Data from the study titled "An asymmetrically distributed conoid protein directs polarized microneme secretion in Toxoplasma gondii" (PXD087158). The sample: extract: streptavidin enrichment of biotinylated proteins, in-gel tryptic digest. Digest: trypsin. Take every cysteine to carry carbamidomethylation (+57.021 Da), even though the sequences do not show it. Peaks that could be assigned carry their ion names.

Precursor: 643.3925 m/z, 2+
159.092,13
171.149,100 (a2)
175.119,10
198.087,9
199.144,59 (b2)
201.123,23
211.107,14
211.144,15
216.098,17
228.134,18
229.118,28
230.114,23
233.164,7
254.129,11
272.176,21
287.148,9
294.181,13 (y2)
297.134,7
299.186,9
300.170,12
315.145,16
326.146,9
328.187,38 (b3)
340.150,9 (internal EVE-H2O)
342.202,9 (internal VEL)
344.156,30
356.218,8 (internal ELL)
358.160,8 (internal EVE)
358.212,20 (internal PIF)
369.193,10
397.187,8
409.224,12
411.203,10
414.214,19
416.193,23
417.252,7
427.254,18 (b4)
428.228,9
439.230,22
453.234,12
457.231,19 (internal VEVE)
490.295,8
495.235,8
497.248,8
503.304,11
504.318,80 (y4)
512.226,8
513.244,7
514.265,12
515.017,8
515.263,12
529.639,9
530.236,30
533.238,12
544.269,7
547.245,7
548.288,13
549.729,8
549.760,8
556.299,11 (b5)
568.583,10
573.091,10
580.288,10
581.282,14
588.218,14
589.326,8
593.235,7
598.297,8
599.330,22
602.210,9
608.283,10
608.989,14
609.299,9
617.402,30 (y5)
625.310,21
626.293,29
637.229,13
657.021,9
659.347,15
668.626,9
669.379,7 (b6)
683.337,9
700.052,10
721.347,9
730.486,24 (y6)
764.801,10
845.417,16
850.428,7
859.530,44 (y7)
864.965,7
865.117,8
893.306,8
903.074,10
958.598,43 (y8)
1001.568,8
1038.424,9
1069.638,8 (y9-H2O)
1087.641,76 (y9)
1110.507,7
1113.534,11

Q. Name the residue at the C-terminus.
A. Lysine [K].

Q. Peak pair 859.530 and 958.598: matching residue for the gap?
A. The interval measures 99.068 and matches valine (V), residue mass 99.068.

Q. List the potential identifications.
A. VVEVELLPIFK, very strong

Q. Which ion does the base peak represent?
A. Ion a2 is the peak at m/z 171.149: the first 2 residues (VV), charge 1+, minus CO.

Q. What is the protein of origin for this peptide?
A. Transcription elongation factor SPT6 (SPT6, S8ESH5), residues 1983 to 1993.

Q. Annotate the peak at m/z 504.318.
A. Peak at m/z 504.318, assigned y4: the last 4 residues (PIFK), charge 1+.

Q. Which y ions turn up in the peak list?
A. y2, y4, y5, y6, y7, y8 and y9.